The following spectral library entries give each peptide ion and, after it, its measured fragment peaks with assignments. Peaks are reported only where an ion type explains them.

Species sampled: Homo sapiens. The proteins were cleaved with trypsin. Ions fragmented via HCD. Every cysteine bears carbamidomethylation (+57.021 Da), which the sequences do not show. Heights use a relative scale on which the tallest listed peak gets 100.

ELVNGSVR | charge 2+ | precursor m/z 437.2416
175.119 7 y1
185.165 9 int LV-CO
213.159 4 int LV
214.118 8 int VN
215.139 36 a2
225.123 10 b2-H2O
243.133 25 b2
266.645 3 y5^2+
274.187 4 y2
307.174 3 y6-H2O^2+
307.666 13 y6-NH3^2+
316.179 11 y6^2+
324.191 10 b3-H2O
342.202 2 b3
361.219 6 y3
418.240 43 y4
428.236 2 prec-H2O^2+
495.256 2 b5-H2O
514.271 2 y5-H2O
515.257 20 y5-NH3
532.283 100 y5
614.325 9 y6-NH3
631.351 58 y6
744.434 1 y7
Match confidence: 0.99

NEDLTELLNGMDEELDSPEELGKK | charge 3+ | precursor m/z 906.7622
129.103 7 y1-H2O
147.114 6 y1
216.098 33 a2
226.084 46 b2-H2O
227.067 20 b2-NH3
231.097 6 int TE
244.094 100 b2
245.075 6 int ED
342.093 8 b3-NH3
359.121 88 b3
445.318 7 y4
472.206 24 b4
555.250 5 b5-H2O
573.255 10 b5
798.363 6 b7-NH3
800.459 20 y7
815.379 10 b7
887.486 38 y8
895.925 8 y16^2+
896.421 18 y16^2+ iso1
928.473 7 b8
952.453 17 y17^2+
1002.500 6 y9
1009.004 10 y18^2+
1124.032 9 y20^2+
1238.091 21 y22^2+
1244.621 7 y11
Match confidence: 0.99

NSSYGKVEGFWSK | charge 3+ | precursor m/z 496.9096
120.081 47 imm F
129.103 100 y1-H2O
130.086 21 y1-NH3
136.076 67 imm Y
147.113 38 y1
159.092 39 imm W
174.087 51 a2
186.123 36 int GK
202.082 46 b2
234.145 59 y2
420.223 38 y3
519.274 24 y9^2+
600.808 48 y10^2+
624.312 54 y5
644.323 47 y11^2+
687.835 36 y12^2+
753.359 53 y6
852.428 55 y7
1037.531 22 y9
1038.544 23 y9 iso1
Match confidence: 0.99